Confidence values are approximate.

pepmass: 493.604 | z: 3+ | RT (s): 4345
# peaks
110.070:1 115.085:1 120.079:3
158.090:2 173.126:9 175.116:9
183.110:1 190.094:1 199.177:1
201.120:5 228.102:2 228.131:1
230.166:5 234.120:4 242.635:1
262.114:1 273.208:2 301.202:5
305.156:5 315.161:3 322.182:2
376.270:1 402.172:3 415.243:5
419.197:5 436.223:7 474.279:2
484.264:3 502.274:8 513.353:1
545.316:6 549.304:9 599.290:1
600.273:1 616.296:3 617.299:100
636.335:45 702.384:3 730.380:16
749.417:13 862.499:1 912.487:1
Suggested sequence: (+229.16)-ANSDIISLNFR, 0.99
Elemental formula: C62[13C]4H108N17[15N]O20
Calculated mass: 1477.8092 Da
Bonds covered: 10 of 10
Neutral mass: 1477.790 Da
Fragment ions:
- 120.08: imm F
- 158.09: y1-NH3
- 173.13: internal-IS-CO
- 175.12: y1
- 183.11: internal-IS-H2O
- 201.12: internal-IS
- 228.13: internal-LN
- 230.17: tag ion
- 234.12: internal-NF-CO
- 262.11: internal-NF
- 273.21: a1
- 301.20: b1
- 305.16: y2-NH3
- 315.16: internal-SLN
- 322.18: y2
- 415.24: b2
- 419.20: y3-NH3
- 436.22: y3
- 474.28: a3
- 484.26: b3-H2O
- 502.27: b3
- 549.30: y4
- 599.29: b4-H2O
- 600.27: b4-NH3
- 617.30: b4
- 636.34: y5
- 702.38: a5
- 730.38: b5
- 749.42: y6
- 862.50: y7
- 912.49: b7-H2O

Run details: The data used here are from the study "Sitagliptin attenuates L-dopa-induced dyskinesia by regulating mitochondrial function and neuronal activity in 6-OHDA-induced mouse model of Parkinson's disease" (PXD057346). The sample was sourced from Mus musculus. Recorded for this sample: run type: fraction series; material: striatum; mixed conditions: vehicle + L-dopa and sitagliptin + L-dopa; fraction: fraction 05. The proteins had been digested by trypsin. Which instrument and fragmentation? Orbitrap Exploris 240 and HCD.